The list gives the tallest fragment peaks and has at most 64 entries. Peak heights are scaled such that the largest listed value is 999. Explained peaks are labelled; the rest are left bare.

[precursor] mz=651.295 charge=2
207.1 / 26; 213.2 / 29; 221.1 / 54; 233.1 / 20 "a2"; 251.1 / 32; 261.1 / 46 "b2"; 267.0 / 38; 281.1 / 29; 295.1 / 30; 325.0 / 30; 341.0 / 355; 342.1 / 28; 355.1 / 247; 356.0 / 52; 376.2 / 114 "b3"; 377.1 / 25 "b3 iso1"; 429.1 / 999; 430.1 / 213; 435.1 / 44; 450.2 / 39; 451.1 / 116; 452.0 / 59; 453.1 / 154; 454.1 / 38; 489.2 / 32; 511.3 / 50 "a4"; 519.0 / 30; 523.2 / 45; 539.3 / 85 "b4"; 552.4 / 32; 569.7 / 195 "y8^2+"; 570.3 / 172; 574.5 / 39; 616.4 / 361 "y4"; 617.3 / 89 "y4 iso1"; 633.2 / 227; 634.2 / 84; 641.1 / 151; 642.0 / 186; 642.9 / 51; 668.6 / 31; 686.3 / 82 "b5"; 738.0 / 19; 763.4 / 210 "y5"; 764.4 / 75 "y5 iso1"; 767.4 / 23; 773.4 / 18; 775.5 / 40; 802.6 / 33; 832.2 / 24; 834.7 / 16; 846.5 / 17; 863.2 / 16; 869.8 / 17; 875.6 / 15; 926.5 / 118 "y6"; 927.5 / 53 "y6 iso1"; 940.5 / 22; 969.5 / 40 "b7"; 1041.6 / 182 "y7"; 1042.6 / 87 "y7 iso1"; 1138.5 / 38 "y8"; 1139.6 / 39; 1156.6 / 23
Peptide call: YPDYFPE(+57.02)WK (90%)
Formula: C65H80N12O17
Monoisotopic mass: 1300.5764 Da
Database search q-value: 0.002
Species: Saccharomyces cerevisiae
Measured neutral mass: 1300.575 Da

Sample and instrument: Species: Saccharomyces cerevisiae. Proteins were cut into peptides with trypsin. Spectra from Orbitrap Fusion. Fragment tolerance: 0.5 m/z.